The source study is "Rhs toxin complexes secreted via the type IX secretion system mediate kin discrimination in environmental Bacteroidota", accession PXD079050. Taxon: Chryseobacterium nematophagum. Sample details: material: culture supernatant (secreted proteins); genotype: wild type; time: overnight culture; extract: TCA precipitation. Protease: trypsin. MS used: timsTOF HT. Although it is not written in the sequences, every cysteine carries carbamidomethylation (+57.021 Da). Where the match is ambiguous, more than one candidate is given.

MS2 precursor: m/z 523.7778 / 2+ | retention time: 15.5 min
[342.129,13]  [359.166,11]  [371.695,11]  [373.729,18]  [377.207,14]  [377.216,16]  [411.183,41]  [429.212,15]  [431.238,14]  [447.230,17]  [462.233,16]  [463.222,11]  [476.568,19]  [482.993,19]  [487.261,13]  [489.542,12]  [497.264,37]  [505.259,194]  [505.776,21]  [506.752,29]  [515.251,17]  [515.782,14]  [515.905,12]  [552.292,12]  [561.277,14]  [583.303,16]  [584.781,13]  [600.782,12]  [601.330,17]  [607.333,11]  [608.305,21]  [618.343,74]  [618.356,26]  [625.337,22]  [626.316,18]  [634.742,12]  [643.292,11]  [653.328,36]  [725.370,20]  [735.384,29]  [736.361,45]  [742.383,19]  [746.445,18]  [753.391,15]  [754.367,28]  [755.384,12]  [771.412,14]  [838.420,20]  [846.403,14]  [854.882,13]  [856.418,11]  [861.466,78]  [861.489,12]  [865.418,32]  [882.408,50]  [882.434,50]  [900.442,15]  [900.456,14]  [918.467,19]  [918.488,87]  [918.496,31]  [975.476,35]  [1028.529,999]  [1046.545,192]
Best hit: QGDKIQTEK [secure]
Mass error: +0.6 ppm; Bond coverage: 8 of 8; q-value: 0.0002; Precursor neutral mass: 1045.541 Da
Peak labels: y3 = 377.207, y4 = 505.259, y5 = 618.343, y6 = 746.445, y6++ = 373.729, y7 = 861.466, y7++ = 431.238, y8 = 918.488, b4 = 429.212, b7 = 771.412, b8 = 900.442, y5-NH3 = 601.330, b6-NH3 = 653.328, b7-H2O = 753.391, b7-NH3 = 754.367, b8-H2O = 882.434, p = 1046.545